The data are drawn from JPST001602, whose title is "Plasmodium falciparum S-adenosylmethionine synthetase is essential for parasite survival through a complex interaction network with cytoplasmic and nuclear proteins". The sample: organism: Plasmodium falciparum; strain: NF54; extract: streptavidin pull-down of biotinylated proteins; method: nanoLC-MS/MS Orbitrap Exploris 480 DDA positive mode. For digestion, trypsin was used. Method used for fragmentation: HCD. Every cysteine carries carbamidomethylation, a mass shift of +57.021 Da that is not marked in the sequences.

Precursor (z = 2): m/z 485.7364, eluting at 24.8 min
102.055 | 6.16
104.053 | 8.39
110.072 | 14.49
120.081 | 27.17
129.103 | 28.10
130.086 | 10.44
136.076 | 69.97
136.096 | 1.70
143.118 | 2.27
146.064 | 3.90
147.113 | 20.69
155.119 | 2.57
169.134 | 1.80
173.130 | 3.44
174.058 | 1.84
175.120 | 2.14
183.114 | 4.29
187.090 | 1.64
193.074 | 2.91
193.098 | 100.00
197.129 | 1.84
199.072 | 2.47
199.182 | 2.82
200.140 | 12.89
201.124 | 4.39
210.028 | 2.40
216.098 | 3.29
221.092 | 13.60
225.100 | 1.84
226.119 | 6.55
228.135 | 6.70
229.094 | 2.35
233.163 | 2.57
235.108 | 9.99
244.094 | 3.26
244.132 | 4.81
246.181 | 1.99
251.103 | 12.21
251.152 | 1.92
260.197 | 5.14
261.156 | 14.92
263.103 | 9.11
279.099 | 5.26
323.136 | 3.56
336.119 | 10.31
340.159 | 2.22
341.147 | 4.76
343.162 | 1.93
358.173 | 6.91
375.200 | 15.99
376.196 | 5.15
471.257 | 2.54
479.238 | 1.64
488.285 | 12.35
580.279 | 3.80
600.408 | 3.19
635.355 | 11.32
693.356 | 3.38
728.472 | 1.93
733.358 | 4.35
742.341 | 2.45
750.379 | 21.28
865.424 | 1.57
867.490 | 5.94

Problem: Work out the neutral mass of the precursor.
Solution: The value is 969.458 Da, the product of (m/z − 1.00728) and 2.

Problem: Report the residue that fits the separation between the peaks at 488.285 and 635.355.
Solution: Observed difference: 147.070. Matching residue: phenylalanine (F). Residue mass: 147.068.

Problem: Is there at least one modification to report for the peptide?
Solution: The answer is no.

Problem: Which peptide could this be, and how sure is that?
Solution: GYDFLNNK (99%)

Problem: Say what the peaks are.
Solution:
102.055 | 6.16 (unknown)
104.053 | 8.39 (unknown)
110.072 | 14.49 (unknown)
120.081 | 27.17 (Imm-F)
129.103 | 28.10 (y1-H2O)
130.086 | 10.44 (y1-NH3)
136.076 | 69.97 (Imm-Y)
136.096 | 1.70 (unknown)
143.118 | 2.27 (unknown)
146.064 | 3.90 (unknown)
147.113 | 20.69 (y1)
155.119 | 2.57 (unknown)
169.134 | 1.80 (unknown)
173.130 | 3.44 (unknown)
174.058 | 1.84 (unknown)
175.120 | 2.14 (unknown)
183.114 | 4.29 (unknown)
187.090 | 1.64 (unknown)
193.074 | 2.91 (unknown)
193.098 | 100.00 (a2)
197.129 | 1.84 (unknown)
199.072 | 2.47 (unknown)
199.182 | 2.82 (unknown)
200.140 | 12.89 (int LN-CO)
201.124 | 4.39 (unknown)
210.028 | 2.40 (unknown)
216.098 | 3.29 (unknown)
221.092 | 13.60 (b2)
225.100 | 1.84 (unknown)
226.119 | 6.55 (unknown)
228.135 | 6.70 (int LN)
229.094 | 2.35 (int NN)
233.163 | 2.57 (unknown)
235.108 | 9.99 (int DF-CO)
244.094 | 3.26 (unknown)
244.132 | 4.81 (y2-NH3)
246.181 | 1.99 (unknown)
251.103 | 12.21 (int YD-CO)
251.152 | 1.92 (unknown)
260.197 | 5.14 (unknown)
261.156 | 14.92 (y2)
263.103 | 9.11 (int DF)
279.099 | 5.26 (int YD)
323.136 | 3.56 (unknown)
336.119 | 10.31 (b3)
340.159 | 2.22 (unknown)
341.147 | 4.76 (unknown)
343.162 | 1.93 (unknown)
358.173 | 6.91 (y3-NH3)
375.200 | 15.99 (y3)
376.196 | 5.15 (unknown)
471.257 | 2.54 (y4-NH3)
479.238 | 1.64 (unknown)
488.285 | 12.35 (y4)
580.279 | 3.80 (unknown)
600.408 | 3.19 (unknown)
635.355 | 11.32 (y5)
693.356 | 3.38 (unknown)
728.472 | 1.93 (unknown)
733.358 | 4.35 (y6-NH3)
742.341 | 2.45 (unknown)
750.379 | 21.28 (y6)
865.424 | 1.57 (unknown)
867.490 | 5.94 (unknown)

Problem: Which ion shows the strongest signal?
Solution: The ion observed at m/z 193.098 is a2. It represents the first 2 residues (GY), charge 1+, minus CO.

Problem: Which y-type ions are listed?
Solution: y1, y2, y3, y4, y5 and y6.